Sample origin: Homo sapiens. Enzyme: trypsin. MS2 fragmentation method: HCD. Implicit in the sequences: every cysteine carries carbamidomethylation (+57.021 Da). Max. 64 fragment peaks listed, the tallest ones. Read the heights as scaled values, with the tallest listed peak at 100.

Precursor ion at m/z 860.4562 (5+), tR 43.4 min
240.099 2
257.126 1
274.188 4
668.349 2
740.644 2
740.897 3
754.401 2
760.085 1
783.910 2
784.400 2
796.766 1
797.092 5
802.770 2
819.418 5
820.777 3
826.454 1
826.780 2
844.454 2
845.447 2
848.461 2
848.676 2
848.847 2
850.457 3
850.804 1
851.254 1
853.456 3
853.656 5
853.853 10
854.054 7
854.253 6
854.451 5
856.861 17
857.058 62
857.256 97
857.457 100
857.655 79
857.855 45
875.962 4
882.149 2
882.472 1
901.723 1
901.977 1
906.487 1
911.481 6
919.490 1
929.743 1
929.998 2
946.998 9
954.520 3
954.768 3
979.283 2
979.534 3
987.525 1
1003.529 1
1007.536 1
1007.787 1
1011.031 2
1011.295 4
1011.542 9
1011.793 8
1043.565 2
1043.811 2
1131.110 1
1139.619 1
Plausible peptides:
#1 QQEVVLWRKGDIVRKSMSHQAAIASQRFEGTTSLGEVR (low)
Measured neutral mass: 4297.245 Da
Labelled peaks:
y2 274.188
y9 919.490
y14++ 783.910
y15++ 819.418
y16++ 875.962
y17++ 911.481
y18++ 946.998
y19++ 1011.031
b2 257.126
b19++ 1139.619
b19+++ 760.085
b20+++ 802.770
b21+++ 826.454
y8-H2O 844.454
y8-NH3 845.447
b2-NH3 240.099
b19-NH3++ 1131.110
precursor-H2O^5 856.861
precursor-NH3^5 857.058
precursor-NH3^5 iso1 857.256
precursor-NH3^5 iso2 857.457
precursor-NH3^5 iso3 857.655